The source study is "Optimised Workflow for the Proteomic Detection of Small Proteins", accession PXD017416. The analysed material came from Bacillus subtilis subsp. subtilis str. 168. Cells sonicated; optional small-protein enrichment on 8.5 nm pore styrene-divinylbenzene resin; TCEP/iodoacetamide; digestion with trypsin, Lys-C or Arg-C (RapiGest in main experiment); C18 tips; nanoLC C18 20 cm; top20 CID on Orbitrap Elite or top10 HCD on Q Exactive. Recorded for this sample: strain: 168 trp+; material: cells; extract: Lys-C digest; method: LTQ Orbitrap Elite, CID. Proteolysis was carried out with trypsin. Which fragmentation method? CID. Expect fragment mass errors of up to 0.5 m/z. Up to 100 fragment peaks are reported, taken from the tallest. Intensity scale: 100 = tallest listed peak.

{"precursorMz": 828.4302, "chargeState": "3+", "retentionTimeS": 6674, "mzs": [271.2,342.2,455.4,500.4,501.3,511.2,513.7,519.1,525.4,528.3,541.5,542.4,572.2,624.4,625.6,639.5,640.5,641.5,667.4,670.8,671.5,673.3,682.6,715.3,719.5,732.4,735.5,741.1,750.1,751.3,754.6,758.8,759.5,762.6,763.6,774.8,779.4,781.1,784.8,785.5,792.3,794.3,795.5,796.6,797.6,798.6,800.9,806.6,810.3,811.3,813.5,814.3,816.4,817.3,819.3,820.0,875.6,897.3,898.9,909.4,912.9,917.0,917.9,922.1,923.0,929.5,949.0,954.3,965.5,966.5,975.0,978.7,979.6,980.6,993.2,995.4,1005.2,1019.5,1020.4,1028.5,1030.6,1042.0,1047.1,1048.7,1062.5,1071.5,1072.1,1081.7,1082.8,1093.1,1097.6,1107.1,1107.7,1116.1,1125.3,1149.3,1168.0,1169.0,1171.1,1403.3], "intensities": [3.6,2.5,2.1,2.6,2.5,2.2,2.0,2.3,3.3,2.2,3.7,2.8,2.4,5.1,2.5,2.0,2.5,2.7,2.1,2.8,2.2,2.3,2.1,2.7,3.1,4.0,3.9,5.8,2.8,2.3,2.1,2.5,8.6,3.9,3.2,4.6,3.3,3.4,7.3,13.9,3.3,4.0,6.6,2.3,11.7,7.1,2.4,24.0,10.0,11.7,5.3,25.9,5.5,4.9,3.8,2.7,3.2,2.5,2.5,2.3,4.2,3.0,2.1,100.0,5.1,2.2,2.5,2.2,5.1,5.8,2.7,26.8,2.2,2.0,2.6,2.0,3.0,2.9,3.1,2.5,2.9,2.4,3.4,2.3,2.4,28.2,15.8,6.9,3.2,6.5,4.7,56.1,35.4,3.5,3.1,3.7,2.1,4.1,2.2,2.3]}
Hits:
1. [Carbamyl]-VKAWIPIDGTYDLGPGPRMPEK 0.70
2. VK[Carbamyl]AWIPIDGTYDLGPGPRMPEK 0.10
3. other 0.20
Same sequence; the site is what is uncertain.
Measured neutral mass: 2482.269 Da
Assignments for the leading candidate: 814.3 [y7] | 759.5 [y14^2] | 922.1 [y17^2] | 978.7 [y18^2] | 1071.5 [y19^2] | 1107.1 [y20^2] | 271.2 [b2] | 342.2 [b3] | 528.3 [b4] | 641.5 [b5] | 966.5 [b8]